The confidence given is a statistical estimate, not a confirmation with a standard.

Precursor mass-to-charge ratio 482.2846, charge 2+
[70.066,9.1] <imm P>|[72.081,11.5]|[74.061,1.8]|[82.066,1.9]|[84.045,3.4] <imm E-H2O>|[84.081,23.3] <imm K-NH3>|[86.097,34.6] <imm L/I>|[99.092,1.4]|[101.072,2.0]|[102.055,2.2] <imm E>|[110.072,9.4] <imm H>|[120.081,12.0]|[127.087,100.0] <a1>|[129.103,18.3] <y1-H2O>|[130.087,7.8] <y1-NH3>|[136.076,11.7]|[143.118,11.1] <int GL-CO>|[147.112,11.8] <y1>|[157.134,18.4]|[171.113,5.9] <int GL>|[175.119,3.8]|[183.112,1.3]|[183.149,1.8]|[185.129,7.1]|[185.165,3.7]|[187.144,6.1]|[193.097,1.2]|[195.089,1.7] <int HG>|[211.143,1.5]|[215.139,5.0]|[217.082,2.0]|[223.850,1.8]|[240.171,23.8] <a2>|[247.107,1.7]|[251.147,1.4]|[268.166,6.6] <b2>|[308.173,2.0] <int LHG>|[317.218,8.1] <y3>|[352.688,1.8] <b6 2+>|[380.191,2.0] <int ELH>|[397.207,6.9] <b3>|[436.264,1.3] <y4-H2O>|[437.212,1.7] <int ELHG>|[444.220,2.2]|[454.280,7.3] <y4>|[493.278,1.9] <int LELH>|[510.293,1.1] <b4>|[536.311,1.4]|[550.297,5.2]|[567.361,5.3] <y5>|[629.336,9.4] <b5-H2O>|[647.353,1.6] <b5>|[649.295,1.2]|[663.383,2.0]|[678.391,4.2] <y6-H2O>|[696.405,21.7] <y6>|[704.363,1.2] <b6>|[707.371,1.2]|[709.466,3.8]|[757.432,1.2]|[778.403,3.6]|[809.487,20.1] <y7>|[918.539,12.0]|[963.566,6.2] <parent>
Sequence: [+57.0215]-PLELHGLK
P(correct): 80%
Alternative assignments: anything else (prob. 20%)

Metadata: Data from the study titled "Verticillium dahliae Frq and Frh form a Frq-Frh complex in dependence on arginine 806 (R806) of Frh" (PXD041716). The sample was taken from Verticillium dahliae JR2. Recorded for this sample: strain: JR2; material: mycelium; medium: simulated xylem medium; time: 2 days; extract: GFP pull-down eluate. enzyme=trypsin. Analysis was carried out on Q Exactive HF. Processing: isotope clusters collapsed and converted to charge 1; other peaks left as measured.